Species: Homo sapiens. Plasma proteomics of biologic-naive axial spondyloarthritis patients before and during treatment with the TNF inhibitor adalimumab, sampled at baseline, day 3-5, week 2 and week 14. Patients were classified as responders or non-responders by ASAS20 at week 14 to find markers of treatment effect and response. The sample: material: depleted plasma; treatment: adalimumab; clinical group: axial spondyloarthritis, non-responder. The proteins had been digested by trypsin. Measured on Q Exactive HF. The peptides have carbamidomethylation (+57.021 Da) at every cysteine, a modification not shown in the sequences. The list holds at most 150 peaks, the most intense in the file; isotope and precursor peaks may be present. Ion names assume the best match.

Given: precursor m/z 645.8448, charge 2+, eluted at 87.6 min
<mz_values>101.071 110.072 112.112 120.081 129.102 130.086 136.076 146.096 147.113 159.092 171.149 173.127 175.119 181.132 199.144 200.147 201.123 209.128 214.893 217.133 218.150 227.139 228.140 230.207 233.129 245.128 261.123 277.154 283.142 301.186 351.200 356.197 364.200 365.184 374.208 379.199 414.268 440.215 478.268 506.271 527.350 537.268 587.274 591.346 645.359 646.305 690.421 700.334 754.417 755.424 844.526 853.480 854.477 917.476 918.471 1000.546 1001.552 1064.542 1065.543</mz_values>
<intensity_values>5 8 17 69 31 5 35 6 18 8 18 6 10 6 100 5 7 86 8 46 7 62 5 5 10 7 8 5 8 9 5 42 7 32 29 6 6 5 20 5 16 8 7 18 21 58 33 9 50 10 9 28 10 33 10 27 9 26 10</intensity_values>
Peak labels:
147.113 y1
218.150 y2
365.184 y3
478.268 y4
591.346 y5
754.417 y6
917.476 y7
1064.542 y8
227.139 b2
374.208 b3
537.268 b4
700.334 b5
129.102 y1-H2O
130.086 y1-NH3
201.123 y2-NH3
301.186 y3-CH4SO
414.268 y4-CH4SO
527.350 y5-CH4SO
690.421 y6-CH4SO
853.480 y7-CH4SO
1000.546 y8-CH4SO
209.128 b2-H2O
356.197 b3-H2O
112.112 a1
199.144 a2
277.154 internal-YL
440.215 internal-YYL
120.081 Imm-F
136.076 Imm-Y
200.147 a2+i
228.140 b2+i
755.424 y6+i
854.477 y7-CH4SO+i
1001.552 y8-CH4SO+i
1065.543 y8+i
Suggested sequence: [Delta:H(2)C(2)]-LSFYYLIM[Oxidation]AK 90%
Calculated monoisotopic mass: 1289.6730 Da; Cleavages seen: 8 of 9; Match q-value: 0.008; Taxon: Homo sapiens; Neutral mass: 1289.675 Da